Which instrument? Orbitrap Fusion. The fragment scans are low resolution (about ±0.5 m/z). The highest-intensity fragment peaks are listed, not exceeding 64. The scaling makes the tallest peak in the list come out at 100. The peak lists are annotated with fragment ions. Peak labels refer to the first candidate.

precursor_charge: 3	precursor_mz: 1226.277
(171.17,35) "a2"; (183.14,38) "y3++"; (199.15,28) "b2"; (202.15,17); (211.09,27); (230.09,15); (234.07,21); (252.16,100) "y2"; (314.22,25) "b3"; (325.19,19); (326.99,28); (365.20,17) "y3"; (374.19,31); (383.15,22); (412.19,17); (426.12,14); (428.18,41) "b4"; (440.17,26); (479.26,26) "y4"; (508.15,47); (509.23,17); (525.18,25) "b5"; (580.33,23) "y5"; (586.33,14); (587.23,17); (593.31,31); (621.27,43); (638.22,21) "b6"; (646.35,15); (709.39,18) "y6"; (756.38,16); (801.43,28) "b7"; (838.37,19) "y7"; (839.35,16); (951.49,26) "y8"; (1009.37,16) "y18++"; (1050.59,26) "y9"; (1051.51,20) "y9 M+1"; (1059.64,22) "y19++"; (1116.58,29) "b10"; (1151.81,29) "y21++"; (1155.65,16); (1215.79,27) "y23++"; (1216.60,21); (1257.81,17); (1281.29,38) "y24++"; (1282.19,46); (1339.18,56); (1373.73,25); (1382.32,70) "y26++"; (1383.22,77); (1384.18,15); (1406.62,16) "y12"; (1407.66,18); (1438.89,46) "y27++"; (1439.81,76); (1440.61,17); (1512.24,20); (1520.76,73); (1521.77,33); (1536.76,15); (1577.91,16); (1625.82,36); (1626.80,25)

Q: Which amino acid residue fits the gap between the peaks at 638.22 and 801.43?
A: The two peaks differ by 163.21; this matches tyrosine (Y), residue mass 163.06.

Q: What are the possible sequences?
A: VVDNPIYLSDMGAALTGAESHELQDVLEETNIPK[Label:13C(6)15N(2)] (confidence 99%)

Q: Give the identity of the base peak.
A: m/z 252.16 is assigned as y2, that is, the last 2 residues (PK), charge 1+.

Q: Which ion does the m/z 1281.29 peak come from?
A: m/z 1281.29 represents y24++, namely the last 24 residues (MGAALTGAESHELQDVLEETNIPK), charge 2+.